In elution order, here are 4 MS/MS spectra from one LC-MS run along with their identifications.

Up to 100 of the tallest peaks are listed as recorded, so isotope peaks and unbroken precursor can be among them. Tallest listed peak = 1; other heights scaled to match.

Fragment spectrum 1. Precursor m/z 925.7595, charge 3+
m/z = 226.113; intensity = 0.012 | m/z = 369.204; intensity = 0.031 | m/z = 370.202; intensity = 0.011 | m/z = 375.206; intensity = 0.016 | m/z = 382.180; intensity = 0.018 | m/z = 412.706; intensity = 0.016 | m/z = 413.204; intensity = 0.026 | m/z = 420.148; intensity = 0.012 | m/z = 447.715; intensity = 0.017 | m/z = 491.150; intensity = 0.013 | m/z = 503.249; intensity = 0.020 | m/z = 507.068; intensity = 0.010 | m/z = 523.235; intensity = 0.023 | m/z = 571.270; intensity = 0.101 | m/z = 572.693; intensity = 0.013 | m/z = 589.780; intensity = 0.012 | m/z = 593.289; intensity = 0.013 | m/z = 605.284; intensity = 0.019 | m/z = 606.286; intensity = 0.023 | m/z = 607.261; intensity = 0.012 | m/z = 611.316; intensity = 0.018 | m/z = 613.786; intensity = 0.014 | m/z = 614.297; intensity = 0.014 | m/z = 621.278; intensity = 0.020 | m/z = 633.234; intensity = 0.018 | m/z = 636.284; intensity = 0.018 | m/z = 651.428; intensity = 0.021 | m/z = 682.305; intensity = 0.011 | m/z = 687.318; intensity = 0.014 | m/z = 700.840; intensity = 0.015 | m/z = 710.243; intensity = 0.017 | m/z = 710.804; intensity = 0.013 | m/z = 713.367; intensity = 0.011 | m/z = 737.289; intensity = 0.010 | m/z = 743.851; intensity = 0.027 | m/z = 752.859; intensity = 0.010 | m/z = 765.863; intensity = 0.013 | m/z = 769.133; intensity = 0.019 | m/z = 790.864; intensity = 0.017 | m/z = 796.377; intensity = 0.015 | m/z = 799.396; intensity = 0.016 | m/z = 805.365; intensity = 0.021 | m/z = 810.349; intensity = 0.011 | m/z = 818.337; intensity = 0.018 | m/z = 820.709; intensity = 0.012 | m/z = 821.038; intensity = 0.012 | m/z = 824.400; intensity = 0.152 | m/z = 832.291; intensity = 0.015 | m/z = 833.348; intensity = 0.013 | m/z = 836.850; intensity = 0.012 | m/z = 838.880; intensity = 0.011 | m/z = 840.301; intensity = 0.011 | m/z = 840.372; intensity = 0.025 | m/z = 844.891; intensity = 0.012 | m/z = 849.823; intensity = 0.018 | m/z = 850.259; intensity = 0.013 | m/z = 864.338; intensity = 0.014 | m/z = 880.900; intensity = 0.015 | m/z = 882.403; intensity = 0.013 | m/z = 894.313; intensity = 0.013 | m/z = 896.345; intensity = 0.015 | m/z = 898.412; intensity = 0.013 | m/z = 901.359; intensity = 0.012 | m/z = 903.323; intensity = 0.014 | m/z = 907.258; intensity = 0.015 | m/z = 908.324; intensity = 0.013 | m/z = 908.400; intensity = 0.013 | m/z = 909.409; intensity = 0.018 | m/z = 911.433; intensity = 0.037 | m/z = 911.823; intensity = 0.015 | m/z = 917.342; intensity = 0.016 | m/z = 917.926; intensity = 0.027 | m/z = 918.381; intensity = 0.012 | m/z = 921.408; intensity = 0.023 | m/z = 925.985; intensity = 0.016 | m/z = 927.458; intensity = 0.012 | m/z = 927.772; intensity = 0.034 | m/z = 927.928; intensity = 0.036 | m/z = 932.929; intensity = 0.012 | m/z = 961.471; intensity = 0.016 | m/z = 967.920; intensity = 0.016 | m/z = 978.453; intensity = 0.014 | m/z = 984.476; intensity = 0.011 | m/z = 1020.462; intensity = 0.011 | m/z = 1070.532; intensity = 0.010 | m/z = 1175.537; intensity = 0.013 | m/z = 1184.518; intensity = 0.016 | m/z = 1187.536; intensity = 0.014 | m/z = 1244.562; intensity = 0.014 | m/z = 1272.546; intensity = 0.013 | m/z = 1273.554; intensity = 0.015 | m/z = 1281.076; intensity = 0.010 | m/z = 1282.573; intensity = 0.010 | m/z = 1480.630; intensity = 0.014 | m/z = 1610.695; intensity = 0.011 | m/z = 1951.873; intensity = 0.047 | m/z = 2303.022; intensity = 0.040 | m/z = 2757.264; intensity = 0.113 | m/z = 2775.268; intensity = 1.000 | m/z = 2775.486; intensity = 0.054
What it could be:
1. TITSAHTSSTSTSLESDSASPGVSDHGR (high)
Explained intensity: 49%
Backbone bonds with an ion: 8 of 27
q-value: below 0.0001
Peak identities:
369.204  y(3)
824.400  y(8)
412.706  y(8)²⁺
911.433  y(9)
1184.518  y(12)
636.284  y(13)²⁺
1281.076  y(26)²⁺
611.316  b(6)
799.396  b(8)
752.859  b(15)²⁺
796.377  b(16)²⁺
932.929  b(19)²⁺
1951.873  b(20)
1244.562  b(13)-H2O
743.851  b(15)-H2O²⁺
844.891  b(17)-H2O²⁺
2775.268  precursor

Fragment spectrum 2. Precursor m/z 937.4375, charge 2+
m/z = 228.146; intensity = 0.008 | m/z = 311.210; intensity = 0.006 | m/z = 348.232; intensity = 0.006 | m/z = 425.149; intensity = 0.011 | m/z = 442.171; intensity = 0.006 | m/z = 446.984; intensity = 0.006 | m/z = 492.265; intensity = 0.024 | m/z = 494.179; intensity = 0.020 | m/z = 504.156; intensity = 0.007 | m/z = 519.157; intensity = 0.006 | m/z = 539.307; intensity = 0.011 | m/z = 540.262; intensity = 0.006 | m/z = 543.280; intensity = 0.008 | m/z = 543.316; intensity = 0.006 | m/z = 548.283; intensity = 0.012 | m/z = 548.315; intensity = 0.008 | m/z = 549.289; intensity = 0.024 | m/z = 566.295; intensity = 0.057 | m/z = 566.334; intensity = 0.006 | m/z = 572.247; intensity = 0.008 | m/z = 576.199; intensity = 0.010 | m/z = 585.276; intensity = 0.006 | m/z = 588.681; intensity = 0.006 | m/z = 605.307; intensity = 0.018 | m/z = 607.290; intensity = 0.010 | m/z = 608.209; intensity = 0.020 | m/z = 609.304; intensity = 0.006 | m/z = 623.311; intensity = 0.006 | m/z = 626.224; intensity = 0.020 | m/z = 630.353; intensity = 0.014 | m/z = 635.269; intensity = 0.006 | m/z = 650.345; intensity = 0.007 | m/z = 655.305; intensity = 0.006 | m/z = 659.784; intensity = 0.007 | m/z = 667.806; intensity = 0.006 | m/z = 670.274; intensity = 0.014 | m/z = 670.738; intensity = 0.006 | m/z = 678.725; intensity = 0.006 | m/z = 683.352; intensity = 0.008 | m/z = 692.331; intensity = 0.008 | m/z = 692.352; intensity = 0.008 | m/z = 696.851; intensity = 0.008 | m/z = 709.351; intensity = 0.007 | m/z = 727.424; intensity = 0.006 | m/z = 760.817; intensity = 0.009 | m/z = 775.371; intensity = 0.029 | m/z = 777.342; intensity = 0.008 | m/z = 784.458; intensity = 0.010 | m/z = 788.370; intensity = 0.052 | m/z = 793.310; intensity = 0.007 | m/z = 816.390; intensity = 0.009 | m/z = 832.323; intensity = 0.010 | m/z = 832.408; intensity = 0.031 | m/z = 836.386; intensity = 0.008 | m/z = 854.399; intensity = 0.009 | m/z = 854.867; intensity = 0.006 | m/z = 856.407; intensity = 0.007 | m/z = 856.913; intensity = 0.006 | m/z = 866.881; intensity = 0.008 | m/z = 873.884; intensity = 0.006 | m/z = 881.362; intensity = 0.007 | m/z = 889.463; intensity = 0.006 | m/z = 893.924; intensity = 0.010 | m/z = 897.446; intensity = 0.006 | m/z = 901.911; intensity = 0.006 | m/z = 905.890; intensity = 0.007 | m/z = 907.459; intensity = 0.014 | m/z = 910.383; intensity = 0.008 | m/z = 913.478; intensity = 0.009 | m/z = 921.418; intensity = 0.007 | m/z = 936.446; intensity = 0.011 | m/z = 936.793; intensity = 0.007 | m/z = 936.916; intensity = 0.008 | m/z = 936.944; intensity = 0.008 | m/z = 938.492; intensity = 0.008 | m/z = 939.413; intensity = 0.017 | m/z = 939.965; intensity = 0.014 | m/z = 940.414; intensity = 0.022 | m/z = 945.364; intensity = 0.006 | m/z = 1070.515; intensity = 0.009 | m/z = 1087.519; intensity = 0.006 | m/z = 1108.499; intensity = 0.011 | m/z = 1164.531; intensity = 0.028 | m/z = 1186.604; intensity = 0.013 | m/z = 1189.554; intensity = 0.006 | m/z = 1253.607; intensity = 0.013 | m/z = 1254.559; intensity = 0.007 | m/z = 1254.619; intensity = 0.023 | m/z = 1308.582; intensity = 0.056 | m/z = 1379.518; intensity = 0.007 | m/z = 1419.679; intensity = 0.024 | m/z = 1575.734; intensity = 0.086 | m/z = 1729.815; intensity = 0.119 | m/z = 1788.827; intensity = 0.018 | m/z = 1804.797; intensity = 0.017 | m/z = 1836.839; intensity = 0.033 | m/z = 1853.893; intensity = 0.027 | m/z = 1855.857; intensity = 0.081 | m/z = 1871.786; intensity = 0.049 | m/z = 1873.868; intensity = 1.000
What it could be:
1. SGPGPGLGSGSTSGPADSVMR (high)
Explained intensity: 63%
Backbone bonds with an ion: 11 of 20
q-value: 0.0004
Peak identities:
492.265  y(4)
607.290  y(5)
775.371  y(7)
832.408  y(8)
1164.531  y(12)
1308.582  y(14)
1575.734  y(17)
788.370  y(17)²⁺
1729.815  y(19)
893.924  y(20)²⁺
566.295  b(7)
623.311  b(8)
854.399  b(11)
856.407  y(19)-H2O²⁺
548.283  b(7)-H2O
605.307  b(8)-H2O
692.331  b(9)-H2O
836.386  b(11)-H2O
1873.868  precursor
856.913  y(19)-H2O²⁺ iso1

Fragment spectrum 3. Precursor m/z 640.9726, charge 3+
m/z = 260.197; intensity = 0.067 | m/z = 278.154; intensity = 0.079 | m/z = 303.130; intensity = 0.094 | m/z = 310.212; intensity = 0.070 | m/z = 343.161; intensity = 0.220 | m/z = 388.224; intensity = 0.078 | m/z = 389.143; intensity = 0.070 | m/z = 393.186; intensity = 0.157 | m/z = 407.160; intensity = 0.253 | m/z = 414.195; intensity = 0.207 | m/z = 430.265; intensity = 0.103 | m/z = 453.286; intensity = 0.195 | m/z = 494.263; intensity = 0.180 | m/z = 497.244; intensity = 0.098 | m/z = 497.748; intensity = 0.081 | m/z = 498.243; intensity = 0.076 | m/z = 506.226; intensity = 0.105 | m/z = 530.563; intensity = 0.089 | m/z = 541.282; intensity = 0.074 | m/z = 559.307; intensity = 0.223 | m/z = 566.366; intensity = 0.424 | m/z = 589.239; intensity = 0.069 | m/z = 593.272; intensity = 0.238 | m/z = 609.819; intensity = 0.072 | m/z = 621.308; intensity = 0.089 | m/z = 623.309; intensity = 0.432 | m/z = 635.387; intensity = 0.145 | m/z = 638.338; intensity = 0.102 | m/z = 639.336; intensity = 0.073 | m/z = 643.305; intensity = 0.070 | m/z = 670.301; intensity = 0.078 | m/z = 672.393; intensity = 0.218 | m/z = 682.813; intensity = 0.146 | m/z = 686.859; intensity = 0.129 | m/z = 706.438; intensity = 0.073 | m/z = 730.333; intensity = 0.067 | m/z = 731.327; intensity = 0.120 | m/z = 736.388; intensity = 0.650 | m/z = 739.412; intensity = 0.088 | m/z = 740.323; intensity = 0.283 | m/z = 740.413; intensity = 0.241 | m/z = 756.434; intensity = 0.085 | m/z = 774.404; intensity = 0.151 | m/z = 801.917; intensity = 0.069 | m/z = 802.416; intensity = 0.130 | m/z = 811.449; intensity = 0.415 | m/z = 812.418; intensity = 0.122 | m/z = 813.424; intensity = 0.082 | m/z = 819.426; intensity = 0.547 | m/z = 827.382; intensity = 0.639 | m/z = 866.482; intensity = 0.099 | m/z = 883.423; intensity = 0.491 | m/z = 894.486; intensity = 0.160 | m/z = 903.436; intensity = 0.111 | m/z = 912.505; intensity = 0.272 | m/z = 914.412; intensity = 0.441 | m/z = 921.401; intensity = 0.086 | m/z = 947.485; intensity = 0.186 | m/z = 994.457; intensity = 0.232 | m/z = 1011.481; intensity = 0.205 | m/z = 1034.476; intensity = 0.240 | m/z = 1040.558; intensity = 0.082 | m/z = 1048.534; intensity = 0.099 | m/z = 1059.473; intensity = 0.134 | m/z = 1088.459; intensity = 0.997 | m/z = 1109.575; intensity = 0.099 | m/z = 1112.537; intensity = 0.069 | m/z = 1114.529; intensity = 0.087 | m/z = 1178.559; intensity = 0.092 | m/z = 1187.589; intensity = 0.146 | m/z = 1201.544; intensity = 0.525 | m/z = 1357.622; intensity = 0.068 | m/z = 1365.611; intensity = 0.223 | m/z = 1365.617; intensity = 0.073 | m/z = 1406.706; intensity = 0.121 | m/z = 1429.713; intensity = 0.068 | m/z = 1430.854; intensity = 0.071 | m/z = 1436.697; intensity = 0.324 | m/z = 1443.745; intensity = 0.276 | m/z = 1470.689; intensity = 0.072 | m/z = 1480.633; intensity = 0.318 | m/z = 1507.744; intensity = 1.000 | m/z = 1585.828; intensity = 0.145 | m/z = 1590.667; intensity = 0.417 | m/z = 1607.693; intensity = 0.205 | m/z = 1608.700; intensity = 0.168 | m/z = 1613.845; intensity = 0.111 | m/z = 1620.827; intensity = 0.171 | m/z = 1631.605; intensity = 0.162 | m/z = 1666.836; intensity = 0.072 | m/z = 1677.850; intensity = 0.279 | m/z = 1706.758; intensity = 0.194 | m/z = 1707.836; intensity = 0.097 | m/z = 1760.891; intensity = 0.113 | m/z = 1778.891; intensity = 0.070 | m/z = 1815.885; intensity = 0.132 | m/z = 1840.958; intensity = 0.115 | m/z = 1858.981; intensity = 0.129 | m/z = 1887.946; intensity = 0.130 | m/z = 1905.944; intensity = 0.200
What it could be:
1. TIVQDYIC(+71.04)SPHAESMR (very high)
Explained intensity: 26%
Backbone bonds with an ion: 11 of 15
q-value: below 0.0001
Peak identities:
393.186  y(3)
593.272  y(5)
730.333  y(6)
827.382  y(7)
414.195  y(7)²⁺
914.412  y(8)
1088.459  y(9)
1201.544  y(10)
682.813  y(11)²⁺
740.323  y(12)²⁺
1607.693  y(13)
1706.758  y(14)
1590.667  y(13)-NH3
343.161  int(VQD)
506.226  int(VQDY)
1608.700  y(13) iso1
Another precursor seems to contribute: SGTGIAAMSVM(+15.99)RPEQIMK (3+), giving y(2) 278.154, b(4) 303.130, y(8) 1048.534, b(12) 1178.559, y(12) 1436.697, y(13) 1507.744, y(14) 1620.827, y(15) 1677.850, y(16) 1778.891

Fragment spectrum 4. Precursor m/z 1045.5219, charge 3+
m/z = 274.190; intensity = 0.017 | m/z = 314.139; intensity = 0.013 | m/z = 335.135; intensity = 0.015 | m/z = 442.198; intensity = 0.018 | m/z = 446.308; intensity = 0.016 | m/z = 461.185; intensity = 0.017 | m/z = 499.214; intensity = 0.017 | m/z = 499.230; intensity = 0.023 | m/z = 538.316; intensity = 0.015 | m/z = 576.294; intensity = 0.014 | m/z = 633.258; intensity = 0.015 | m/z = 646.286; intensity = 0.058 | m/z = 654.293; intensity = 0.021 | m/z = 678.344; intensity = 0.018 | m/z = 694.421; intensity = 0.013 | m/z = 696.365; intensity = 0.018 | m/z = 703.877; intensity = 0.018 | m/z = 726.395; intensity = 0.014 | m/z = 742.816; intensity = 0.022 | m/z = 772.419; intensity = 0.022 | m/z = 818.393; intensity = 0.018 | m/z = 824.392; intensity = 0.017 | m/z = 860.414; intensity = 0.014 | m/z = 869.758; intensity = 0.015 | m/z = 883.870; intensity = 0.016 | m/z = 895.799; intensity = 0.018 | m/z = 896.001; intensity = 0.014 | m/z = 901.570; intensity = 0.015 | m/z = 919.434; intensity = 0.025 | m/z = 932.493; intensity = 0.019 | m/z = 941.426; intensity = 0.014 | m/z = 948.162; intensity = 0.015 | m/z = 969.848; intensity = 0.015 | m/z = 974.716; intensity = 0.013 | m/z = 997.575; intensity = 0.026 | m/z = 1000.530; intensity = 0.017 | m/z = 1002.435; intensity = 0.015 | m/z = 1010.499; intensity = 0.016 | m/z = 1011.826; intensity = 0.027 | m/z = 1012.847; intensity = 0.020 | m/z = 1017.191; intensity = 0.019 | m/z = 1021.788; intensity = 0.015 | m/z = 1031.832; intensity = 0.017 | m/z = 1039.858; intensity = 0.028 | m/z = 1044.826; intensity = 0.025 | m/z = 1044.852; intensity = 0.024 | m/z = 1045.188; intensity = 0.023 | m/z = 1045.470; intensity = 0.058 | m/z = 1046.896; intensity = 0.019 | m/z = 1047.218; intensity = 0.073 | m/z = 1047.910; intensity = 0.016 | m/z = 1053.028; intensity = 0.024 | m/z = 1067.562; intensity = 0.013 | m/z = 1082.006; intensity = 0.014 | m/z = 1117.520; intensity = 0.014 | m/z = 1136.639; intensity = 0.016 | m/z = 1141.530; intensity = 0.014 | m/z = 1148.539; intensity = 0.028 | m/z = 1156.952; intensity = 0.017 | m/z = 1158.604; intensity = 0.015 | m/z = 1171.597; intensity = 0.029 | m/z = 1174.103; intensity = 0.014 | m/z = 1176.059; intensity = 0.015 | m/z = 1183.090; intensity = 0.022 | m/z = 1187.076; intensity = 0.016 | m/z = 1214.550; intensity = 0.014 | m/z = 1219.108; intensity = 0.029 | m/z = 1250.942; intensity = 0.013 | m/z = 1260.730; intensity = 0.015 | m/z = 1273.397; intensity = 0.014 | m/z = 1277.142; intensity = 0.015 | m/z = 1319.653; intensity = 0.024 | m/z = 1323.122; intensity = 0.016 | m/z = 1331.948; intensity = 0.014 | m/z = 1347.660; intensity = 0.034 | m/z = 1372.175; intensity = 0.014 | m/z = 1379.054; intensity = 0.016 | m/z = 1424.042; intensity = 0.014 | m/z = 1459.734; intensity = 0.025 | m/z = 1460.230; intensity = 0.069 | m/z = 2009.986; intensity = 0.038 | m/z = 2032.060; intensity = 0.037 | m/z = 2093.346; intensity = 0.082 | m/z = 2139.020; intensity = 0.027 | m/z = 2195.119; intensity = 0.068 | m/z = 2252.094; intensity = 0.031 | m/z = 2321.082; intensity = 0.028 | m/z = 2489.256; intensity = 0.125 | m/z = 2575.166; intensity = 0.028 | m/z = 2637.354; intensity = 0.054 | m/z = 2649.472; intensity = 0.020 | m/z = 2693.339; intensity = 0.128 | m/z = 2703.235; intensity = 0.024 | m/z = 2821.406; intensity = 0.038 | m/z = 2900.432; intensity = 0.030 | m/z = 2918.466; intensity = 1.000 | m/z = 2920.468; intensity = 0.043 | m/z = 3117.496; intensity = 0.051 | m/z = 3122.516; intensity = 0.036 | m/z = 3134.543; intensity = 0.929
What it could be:
1. TDPQGFFFYWTDQNKETELLDLSLVK (high)
Explained intensity: 57%
Backbone bonds with an ion: 8 of 25
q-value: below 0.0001
Peak identities:
2032.060  y(17)
2195.119  y(18)
1171.597  y(19)²⁺
2489.256  y(20)
2693.339  y(22)
2821.406  y(23)
2918.466  y(24)
1459.734  y(24)²⁺
499.214  b(5)
646.286  b(6)
2900.432  y(24)-H2O
3134.543  precursor
1460.230  y(24)²⁺ iso1

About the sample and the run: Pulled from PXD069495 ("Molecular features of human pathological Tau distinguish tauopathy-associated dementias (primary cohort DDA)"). Sample: Homo sapiens. Conditions of this sample: material: cerebral cortex; clinical group: chronic traumatic encephalopathy; extract: sarkosyl-insoluble fraction. Digestion of the proteins employed trypsin. Instrument: timsTOF Pro.